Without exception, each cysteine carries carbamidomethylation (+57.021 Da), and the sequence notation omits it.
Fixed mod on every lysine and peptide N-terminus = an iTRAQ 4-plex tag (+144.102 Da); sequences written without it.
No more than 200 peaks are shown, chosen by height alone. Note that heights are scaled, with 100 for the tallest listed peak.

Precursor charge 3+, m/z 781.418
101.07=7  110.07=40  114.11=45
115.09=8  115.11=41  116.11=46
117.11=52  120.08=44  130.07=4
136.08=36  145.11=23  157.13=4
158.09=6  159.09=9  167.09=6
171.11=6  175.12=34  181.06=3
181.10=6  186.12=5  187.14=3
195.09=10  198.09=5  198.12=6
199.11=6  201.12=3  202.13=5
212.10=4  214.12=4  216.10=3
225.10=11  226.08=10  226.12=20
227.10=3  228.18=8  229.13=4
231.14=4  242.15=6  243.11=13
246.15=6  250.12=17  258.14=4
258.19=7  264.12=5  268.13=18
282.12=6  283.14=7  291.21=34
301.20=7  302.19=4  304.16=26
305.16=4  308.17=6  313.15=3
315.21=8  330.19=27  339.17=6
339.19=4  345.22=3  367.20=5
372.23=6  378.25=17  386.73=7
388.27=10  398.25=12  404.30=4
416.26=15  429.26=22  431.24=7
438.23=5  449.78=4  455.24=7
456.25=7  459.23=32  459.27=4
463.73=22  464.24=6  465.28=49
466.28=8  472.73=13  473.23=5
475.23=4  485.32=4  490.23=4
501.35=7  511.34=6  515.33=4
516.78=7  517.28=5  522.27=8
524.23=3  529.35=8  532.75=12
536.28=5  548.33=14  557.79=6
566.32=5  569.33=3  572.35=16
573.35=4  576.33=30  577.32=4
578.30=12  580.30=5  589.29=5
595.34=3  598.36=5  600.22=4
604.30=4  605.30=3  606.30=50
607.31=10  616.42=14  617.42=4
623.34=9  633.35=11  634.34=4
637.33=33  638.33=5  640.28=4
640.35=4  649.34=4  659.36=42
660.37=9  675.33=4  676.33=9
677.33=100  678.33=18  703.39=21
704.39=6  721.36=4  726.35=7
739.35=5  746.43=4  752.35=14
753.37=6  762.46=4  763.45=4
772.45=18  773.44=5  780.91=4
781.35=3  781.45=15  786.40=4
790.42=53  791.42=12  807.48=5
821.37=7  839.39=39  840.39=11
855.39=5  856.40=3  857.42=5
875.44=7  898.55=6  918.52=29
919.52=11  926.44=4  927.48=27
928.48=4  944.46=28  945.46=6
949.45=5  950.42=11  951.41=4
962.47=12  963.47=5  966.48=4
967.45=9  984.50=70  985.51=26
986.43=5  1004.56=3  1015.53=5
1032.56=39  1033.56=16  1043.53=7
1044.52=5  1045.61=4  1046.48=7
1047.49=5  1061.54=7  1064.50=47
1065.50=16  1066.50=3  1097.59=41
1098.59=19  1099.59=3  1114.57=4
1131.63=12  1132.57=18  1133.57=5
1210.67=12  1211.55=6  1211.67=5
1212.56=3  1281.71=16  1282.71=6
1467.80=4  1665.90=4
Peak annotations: 175.12 y1, 246.15 y2, 345.22 y3, 515.33 y5, 572.35 y6, 703.39 y7, 790.42 y8, 927.48 y9, 464.24 y9^2, 984.50 y10, 1097.59 y11, 1210.67 y12, 1281.71 y13, 1467.80 y15, 1665.90 y17, 202.13 b1, 330.19 b2, 459.23 b3, 606.30 b4, 875.44 b7, 962.47 b8, 1061.54 b9, 1132.57 b10, 158.09 y1-NH3, 229.13 y2-NH3, 455.24 y9-H2O^2, 966.48 y10-H2O, 857.42 b7-H2O, 944.46 b8-H2O, 1043.53 b9-H2O, 302.19 a2, 431.24 a3, 578.30 a4, 167.09 internal-GH-CO, 171.11 internal-VA, 181.10 internal-PT-H2O, 195.09 internal-GH, 199.11 internal-PT, 225.10 internal-HS, 258.14 internal-SVA, 282.12 internal-GHS, 308.17 internal-IGH, 456.25 internal-PTSVA, 569.33 internal-PTSVAI, 101.07 imm Q, 110.07 imm H, 120.08 imm F, 145.11 cleaved tag, 114.11 reporter, 115.11 reporter, 116.11 reporter, 117.11 reporter, 607.31 b4 isotope, 704.39 y7 isotope, 791.42 y8 isotope, 928.48 y9 isotope, 945.46 b8-H2O isotope, 963.47 b8 isotope, 985.51 y10 isotope, 1098.59 y11 isotope, 1099.59 y11 2nd isotope, 1133.57 b10 isotope, 1211.67 y12 isotope, 1282.71 y13 isotope
Sequences that fit: {"GQEFAPTSVAIIGHSMGGLVAR": 0.99}
Formula: C100[13C]3H168N29[15N]O30S | Cleavages seen: 19 of 21 | Taxon: Mus musculus | Residues whose order the peaks leave open: P6-T7, G18-L19

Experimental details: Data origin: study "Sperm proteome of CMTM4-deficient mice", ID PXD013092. The sample comes from Mus musculus. Conditions of this sample: material: sperm; itraq mix: Cmtm4 knockout and wild type. Cleavage enzyme: trypsin. These spectra were measured on Q Exactive.